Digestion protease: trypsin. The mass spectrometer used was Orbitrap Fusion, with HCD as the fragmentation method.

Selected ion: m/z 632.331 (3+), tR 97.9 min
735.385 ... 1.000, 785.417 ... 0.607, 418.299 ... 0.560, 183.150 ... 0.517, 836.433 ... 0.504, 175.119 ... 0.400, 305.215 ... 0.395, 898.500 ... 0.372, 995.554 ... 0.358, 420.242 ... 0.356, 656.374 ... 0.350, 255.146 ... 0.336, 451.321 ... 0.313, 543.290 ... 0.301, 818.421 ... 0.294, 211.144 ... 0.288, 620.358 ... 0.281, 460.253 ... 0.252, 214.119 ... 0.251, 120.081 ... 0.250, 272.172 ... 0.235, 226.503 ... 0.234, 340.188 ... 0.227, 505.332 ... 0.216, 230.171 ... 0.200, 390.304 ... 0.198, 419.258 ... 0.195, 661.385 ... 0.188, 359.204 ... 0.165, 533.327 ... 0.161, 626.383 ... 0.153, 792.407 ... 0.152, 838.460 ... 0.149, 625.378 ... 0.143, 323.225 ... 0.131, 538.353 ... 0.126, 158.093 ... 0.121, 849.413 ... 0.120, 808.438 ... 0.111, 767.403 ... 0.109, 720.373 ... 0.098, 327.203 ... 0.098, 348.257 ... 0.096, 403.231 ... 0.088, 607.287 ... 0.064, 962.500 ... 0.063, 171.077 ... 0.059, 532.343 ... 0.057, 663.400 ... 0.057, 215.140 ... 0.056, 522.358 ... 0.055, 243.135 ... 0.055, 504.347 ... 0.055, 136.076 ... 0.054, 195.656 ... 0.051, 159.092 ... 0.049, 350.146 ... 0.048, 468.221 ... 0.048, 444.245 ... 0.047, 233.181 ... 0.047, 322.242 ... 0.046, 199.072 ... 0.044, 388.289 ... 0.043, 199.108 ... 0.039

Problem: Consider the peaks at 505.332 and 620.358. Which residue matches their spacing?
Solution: Gap: 115.026 | Match: aspartate (D) | Residue mass: 115.027

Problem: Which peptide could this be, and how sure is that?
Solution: [TMTpro]-ISDDTPLEIM[Oxidation]TSPR
Match confidence: 0.99

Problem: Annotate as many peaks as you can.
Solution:
735.385,b4
785.417,y7-CH4SO
418.299,b1
836.433,b5
175.119,y1
305.215,cleaved tag
898.500,y8-CH4SO
995.554,y9-CH4SO
656.374,y6-CH4SO
255.146,y2-NH3
543.290,y5-CH4SO
818.421,b5-H2O
620.358,b3
460.253,y4
272.172,y2
340.188,internal PLE
505.332,b2
390.304,a1
359.204,y3
158.093,y1-NH3
849.413,y7
808.438,a5
720.373,y6
607.287,y5
962.500,y8

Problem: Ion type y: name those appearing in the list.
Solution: y1, y2, y3, y4, y5, y6, y7 and y8.